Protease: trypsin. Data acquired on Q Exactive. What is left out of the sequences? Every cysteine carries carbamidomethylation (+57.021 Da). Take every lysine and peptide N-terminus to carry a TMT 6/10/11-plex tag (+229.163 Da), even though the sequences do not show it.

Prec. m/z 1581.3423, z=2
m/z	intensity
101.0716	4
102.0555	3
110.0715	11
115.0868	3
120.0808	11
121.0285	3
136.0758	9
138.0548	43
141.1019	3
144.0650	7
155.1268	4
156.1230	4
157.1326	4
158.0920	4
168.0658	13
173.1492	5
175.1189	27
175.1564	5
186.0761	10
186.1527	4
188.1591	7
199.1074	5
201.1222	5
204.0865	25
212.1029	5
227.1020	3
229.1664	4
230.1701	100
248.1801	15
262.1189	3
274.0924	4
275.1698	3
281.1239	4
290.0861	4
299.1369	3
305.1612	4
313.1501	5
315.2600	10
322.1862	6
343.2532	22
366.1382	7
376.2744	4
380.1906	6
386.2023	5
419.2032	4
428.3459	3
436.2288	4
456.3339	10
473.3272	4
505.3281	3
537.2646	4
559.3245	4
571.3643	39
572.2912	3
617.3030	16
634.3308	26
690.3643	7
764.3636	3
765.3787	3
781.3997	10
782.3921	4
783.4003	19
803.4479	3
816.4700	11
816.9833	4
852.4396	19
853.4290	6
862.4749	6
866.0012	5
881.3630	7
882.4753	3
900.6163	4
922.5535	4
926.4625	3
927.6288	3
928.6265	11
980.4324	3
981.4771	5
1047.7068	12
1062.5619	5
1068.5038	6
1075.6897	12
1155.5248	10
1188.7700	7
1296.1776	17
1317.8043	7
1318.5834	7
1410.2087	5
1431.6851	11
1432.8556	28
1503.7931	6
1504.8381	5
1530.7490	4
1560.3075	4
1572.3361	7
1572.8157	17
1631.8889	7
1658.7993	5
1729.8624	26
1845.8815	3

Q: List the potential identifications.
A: LLDKFIEDAQVLYSSEAFPTNFR (0.99)

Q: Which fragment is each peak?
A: 101.0716 = immonium Q, 102.0555 = immonium E, 120.0808 = immonium F, 136.0758 = immonium Y, 158.0920 = y1-NH3, 175.1189 = y1, 199.1074 = int(PT), 230.1701 = intact tag, 262.1189 = int(NF), 305.1612 = y2-NH3, 313.1501 = int(PTN), 315.2600 = a1, 322.1862 = y2, 343.2532 = b1, 419.2032 = y3-NH3, 428.3459 = a2, 436.2288 = y3, 456.3339 = b2, 505.3281 = int(KF), 571.3643 = b3, 617.3030 = y5-NH3, 634.3308 = y5, 764.3636 = y6-NH3, 781.3997 = y6, 852.4396 = y7, 866.0012 = b11++, 922.5535 = b12++, 928.6265 = b4, 981.4771 = y8, 1068.5038 = y9, 1075.6897 = b5, 1155.5248 = y10, 1188.7700 = b6, 1296.1776 = y20++, 1317.8043 = b7, 1318.5834 = y11, 1410.2087 = y22++, 1431.6851 = y12, 1432.8556 = b8, 1530.7490 = y13, 1572.3361 = p-H2O++, 1572.8157 = p-NH3++, 1658.7993 = y14, 1729.8624 = y15

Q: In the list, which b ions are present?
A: b1, b2, b3, b4, b5, b6, b7, b8, b11 and b12.